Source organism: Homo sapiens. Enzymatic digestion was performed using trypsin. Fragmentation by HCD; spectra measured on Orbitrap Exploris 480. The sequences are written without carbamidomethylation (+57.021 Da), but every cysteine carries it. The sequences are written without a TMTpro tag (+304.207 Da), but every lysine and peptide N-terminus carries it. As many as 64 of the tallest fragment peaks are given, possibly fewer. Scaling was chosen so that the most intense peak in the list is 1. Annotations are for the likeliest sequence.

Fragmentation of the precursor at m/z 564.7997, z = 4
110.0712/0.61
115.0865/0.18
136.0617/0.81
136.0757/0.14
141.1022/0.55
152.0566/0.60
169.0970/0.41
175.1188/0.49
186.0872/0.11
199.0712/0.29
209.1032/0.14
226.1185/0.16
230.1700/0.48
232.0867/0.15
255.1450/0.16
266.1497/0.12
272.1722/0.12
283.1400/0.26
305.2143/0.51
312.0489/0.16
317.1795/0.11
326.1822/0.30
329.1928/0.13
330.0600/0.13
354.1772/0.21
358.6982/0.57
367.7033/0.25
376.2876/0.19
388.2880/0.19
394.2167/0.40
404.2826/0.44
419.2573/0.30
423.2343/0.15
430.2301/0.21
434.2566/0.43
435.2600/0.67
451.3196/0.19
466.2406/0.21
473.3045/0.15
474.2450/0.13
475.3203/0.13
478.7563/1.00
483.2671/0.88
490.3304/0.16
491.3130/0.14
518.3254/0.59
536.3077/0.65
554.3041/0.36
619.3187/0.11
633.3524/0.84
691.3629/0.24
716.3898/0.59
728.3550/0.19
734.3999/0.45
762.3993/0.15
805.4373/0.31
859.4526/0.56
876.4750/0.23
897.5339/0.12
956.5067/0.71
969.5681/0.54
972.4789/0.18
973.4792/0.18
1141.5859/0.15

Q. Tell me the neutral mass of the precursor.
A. 2255.170 Da, from (m/z − 1.00728) × 4.

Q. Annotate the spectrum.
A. 110.0712 = immonium H, 141.1022 = int. AP-CO, 169.0970 = int. AP, 175.1188 = y1, 186.0872 = int. AGG, 209.1032 = int. AH, 226.1185 = int. PAG, 266.1497 = int. APP, 283.1400 = int. PAGG, 305.2143 = whole tag, 329.1928 = y3, 354.1772 = int. PAGGA, 419.2573 = b2, 430.2301 = y9++, 466.2406 = y5-NH3, 474.2450 = int. PPAHA, 478.7563 = y10++, 483.2671 = y5, 490.3304 = a3, 518.3254 = b3, 554.3041 = y6, 633.3524 = b4, 691.3629 = y7, 716.3898 = b5-H2O, 734.3999 = b5, 762.3993 = y8, 805.4373 = b6, 859.4526 = y9, 876.4750 = b7, 956.5067 = y10, 1141.5859 = y13

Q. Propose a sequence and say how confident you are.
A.
#1 GGVDTAAAPAGGAPPAHAPGPGR - 98%

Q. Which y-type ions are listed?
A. y1, y3, y5, y6, y7, y8, y9, y10 and y13.